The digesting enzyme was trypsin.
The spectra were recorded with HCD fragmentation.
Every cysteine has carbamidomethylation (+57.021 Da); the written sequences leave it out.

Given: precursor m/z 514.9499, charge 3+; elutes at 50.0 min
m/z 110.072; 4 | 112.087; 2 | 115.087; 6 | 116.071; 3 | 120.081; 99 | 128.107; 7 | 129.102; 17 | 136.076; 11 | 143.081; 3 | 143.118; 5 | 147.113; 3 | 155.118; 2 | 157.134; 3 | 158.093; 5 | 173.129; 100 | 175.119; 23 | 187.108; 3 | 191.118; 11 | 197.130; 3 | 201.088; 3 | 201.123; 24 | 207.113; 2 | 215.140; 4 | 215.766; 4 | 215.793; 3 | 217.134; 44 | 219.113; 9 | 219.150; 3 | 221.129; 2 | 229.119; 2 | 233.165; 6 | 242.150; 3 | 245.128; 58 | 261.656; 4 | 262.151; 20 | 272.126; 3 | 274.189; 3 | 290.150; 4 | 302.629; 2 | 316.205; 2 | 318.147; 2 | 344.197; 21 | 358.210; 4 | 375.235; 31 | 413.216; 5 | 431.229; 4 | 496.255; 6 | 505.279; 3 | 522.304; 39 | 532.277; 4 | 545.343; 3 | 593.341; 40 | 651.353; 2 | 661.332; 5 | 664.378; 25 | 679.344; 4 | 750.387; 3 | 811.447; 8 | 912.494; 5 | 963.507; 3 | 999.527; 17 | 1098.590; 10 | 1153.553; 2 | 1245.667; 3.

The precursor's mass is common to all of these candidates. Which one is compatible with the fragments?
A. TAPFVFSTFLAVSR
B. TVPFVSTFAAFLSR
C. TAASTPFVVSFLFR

B, which is TVPFVSTFAAFLSR. Ion matches (b and y): 4 for A, 13 for B and 1 for C.

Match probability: 99%
Identified fragments:
- a2, 173.129
- Imm-F, 120.081
- PF internal, 245.128
- PF-CO internal, 217.134
- y5, 593.341
- y4, 522.304
- y3, 375.235
- y6, 664.378
- b2, 201.123
- y1, 175.119
- VPF internal, 344.197
- y2, 262.151
- y9, 999.527
- FA-CO internal, 191.118
- y10, 1098.590
- FA internal, 219.113
- y7, 811.447
- AA-CO internal, 115.087
- y1-NH3, 158.093
- y8, 912.494
- FAA internal, 290.150
- y3-NH3, 358.210
- PFVSTF internal, 679.344
- PFVST internal, 532.277
- PFVS internal, 431.229
- y4++, 261.656
- y11, 1245.667
- y4-NH3, 505.279
- VP internal, 197.130
- AA internal, 143.081
- VS internal, 187.108
- Imm-R-NH3, 112.087